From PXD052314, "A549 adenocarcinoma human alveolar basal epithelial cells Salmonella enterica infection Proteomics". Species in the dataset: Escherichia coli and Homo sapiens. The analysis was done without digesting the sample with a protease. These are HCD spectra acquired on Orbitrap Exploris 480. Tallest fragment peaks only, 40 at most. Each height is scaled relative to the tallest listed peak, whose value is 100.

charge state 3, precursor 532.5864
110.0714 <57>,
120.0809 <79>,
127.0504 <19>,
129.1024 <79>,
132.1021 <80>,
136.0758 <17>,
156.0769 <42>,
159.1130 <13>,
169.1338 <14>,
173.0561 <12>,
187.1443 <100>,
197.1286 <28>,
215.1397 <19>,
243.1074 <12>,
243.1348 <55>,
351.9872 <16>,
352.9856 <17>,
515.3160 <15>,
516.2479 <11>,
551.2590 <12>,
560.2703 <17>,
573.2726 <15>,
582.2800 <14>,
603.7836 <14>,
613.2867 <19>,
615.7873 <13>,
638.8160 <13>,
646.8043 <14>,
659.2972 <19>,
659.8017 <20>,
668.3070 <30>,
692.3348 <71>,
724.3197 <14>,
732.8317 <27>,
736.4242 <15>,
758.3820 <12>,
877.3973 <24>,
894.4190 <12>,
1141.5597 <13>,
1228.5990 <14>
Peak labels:
132.1021,y1
120.0809,immonium F
110.0714,immonium H
243.1348,y2-H2O
668.3070,b11^2+
732.8317,b12^2+
877.3973,b7
659.8017,b11-NH3^2+
659.2972,b11-H2O^2+
613.2867,b5
136.0758,immonium Y
560.2703,b9^2+
724.3197,b12-NH3^2+
603.7836,b10^2+
638.8160,y10^2+
551.2590,b9-H2O^2+
173.0561,b2
Proposed peptide: GDFHRTYKNSEEL [confident]
Elemental formula: C69H102N20O24; Calculated mass: 1594.7376 Da; Backbone bonds with an ion: 8 of 12; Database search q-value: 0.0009; From protein: Proteasome inhibitor PI31 subunit (PSMF1, Q92530); Residues: 118-130; Protein's organism: Homo sapiens; Neutral mass: 1594.737 Da; Order taken from the database: G1-D2, H4-R5, T6-Y7, K8-N9